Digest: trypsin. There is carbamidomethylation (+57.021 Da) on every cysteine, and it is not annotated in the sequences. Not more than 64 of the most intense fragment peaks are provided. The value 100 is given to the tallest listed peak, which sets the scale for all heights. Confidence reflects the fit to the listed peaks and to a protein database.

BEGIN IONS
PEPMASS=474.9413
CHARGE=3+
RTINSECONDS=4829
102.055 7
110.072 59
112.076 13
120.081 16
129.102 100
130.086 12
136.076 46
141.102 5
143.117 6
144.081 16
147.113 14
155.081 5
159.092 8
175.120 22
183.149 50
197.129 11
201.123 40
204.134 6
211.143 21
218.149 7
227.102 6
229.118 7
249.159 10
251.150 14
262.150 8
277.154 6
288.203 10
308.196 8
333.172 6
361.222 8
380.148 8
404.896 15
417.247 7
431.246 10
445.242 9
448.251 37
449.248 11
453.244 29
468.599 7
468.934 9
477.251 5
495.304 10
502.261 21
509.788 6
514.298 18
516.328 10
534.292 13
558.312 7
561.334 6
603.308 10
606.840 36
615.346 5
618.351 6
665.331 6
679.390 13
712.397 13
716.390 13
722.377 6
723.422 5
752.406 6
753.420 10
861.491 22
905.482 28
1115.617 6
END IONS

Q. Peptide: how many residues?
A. Number of residues: 13.

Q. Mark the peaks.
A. 102.055 [Imm-E]; 136.076 [Imm-Y]; 175.120 [y1]; 183.149 [a2]; 211.143 [b2]; 308.196 [b3]; 404.896 [y11+++]; 453.244 [y8++]; 468.934 [p-H2O+++]; 509.788 [y9++]; 516.328 [y5]; 534.292 [int. PPLPE]; 558.312 [y10++]; 606.840 [y11++]; 679.390 [y6]; 905.482 [y8]; 1115.617 [y10]

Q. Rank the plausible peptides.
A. {"PLPPLPEYGGKVR": 0.99}